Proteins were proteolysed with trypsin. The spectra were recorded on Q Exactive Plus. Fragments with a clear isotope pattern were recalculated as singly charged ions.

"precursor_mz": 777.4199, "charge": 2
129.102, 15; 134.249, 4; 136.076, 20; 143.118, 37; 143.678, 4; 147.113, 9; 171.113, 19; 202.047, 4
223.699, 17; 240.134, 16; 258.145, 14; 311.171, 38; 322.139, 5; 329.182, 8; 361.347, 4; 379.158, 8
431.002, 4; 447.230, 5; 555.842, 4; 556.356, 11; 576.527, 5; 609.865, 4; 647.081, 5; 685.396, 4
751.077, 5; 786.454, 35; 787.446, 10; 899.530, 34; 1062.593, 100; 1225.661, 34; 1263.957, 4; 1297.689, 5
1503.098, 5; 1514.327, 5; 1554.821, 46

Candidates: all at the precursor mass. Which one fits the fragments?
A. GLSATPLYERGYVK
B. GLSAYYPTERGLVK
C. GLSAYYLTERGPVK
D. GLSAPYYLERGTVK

Choice C, GLSAYYLTERGPVK. In terms of matched b and y ions, the counts are 5 for A, 7 for B, 10 for C and 5 for D.

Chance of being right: 99%
Peak annotations:
129.102 → y1-H2O
136.076 → imm. Y
143.118 → a2
147.113 → y1
171.113 → b2
240.134 → b3-H2O
258.145 → b3
311.171 → b4-H2O
322.139 → internal-SAY
329.182 → b4
556.356 → y5
685.396 → y6
786.454 → y7
899.530 → y8
1062.593 → y9
1225.661 → y10